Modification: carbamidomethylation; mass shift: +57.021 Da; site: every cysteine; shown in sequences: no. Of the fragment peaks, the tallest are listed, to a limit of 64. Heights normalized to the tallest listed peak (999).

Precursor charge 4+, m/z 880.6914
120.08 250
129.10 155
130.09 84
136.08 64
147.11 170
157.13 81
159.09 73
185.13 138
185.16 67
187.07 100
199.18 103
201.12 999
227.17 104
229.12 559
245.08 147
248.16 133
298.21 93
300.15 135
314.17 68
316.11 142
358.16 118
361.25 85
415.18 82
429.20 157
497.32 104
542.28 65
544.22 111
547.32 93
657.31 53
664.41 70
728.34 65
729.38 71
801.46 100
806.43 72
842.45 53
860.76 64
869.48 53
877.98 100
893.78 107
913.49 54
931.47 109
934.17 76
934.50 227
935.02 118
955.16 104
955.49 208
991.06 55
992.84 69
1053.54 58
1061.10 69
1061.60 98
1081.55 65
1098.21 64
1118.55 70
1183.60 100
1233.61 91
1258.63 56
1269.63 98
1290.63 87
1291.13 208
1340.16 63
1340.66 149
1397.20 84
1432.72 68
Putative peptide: DLADELALVDVMEDKLKGEMM(ox)DLQHGSLFLK
Confidence: toss-up, 45%
Other candidates: DLADELALVDVMEDKLKGEM(ox)MDLQHGSLFLK (toss-up, 40%)
Organism: Mus musculus; Measured neutral mass: 3518.736 Da
Assigned peaks, assuming the first:
120.08 250 imm. F
129.10 155 y1-H2O
130.09 84 y1-NH3
136.08 64 n/a
147.11 170 y1
157.13 81 int LA-CO
159.09 73 n/a
185.13 138 int LA
185.16 67 n/a
187.07 100 int AD
199.18 103 n/a
201.12 999 a2
227.17 104 n/a
229.12 559 b2
245.08 147 int DE
248.16 133 n/a
298.21 93 int LAL
300.15 135 b3
314.17 68 int ELA
316.11 142 int ADE
358.16 118 int DEL
361.25 85 n/a
415.18 82 b4
429.20 157 int LADE
497.32 104 n/a
542.28 65 n/a
544.22 111 b5
547.32 93 n/a
657.31 53 b6
664.41 70 y6
728.34 65 b7
729.38 71 n/a
801.46 100 y7
806.43 72 n/a
842.45 53 n/a
860.76 64 y22³⁺
869.48 53 n/a
877.98 100 n/a
893.78 107 y23³⁺
913.49 54 n/a
931.47 109 y24³⁺
934.17 76 n/a
934.50 227 n/a
935.02 118 n/a
955.16 104 y25³⁺
955.49 208 n/a
991.06 55 n/a
992.84 69 y26³⁺
1053.54 58 y18²⁺
1061.10 69 n/a
1061.60 98 n/a
1081.55 65 n/a
1098.21 64 n/a
1118.55 70 n/a
1183.60 100 y20²⁺
1233.61 91 n/a
1258.63 56 y22-CH4SO²⁺
1269.63 98 n/a
1290.63 87 y22²⁺
1291.13 208 y22²⁺+i
1340.16 63 y23²⁺
1340.66 149 y23²⁺+i
1397.20 84 n/a
1432.72 68 n/a

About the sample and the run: The sample under study is from Mus musculus. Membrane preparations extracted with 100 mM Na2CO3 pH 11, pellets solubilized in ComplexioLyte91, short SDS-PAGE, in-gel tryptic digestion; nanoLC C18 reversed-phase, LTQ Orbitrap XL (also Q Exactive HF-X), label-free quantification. Recorded for this sample: genotype: wild type; material: skeletal muscle; extract: integral membrane fraction (carbonate-extracted); time: adult. Digestion: trypsin.